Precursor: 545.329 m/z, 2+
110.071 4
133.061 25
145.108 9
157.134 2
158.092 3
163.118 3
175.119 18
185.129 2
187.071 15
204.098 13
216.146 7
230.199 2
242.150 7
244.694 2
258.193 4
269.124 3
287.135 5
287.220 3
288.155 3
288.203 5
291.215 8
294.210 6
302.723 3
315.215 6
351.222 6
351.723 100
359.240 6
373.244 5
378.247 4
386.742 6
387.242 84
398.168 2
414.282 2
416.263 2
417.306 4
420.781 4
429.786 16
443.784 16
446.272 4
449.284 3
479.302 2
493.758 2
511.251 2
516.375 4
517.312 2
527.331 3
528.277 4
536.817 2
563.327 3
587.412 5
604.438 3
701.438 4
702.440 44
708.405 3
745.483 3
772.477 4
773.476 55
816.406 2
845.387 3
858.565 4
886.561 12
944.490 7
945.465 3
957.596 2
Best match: [iTRAQ4plex]-K[iTRAQ4plex]VADALAN
Confidence: 99%
Chemical formula: C42[13C]6H84N12[15N]2O14 | Theoretical neutral mass: 1088.6433 Da | Matched intensity: 67%
Peak labels:
110.071 4 none
133.061 25 y1
145.108 9 whole tag
157.134 2 int. AL-28
158.092 3 none
163.118 3 none
175.119 18 none
185.129 2 int. AL
187.071 15 y2-17
204.098 13 y2
216.146 7 none
230.199 2 none
242.150 7 none
244.694 2 none
258.193 4 none
269.124 3 none
287.135 5 none
287.220 3 none
288.155 3 none
288.203 5 none
291.215 8 none
294.210 6 none
302.723 3 none
315.215 6 none
351.222 6 none
351.723 100 b4(2+)
359.240 6 none
373.244 5 none
378.247 4 none
386.742 6 none
387.242 84 b5(2+)
398.168 2 none
414.282 2 none
416.263 2 none
417.306 4 b1
420.781 4 none
429.786 16 none
443.784 16 b6(2+)
446.272 4 none
449.284 3 none
479.302 2 b7(2+)
493.758 2 none
511.251 2 none
516.375 4 b2
517.312 2 none
527.331 3 none
528.277 4 none
536.817 2 precursor-17(2+)
563.327 3 none
587.412 5 b3
604.438 3 none
701.438 4 none
702.440 44 b4
708.405 3 none
745.483 3 a5
772.477 4 none
773.476 55 b5
816.406 2 none
845.387 3 none
858.565 4 a6
886.561 12 b6
944.490 7 none
945.465 3 none
957.596 2 b7

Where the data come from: Species sampled: Mus musculus. enzyme=trypsin. Instrument = Q Exactive.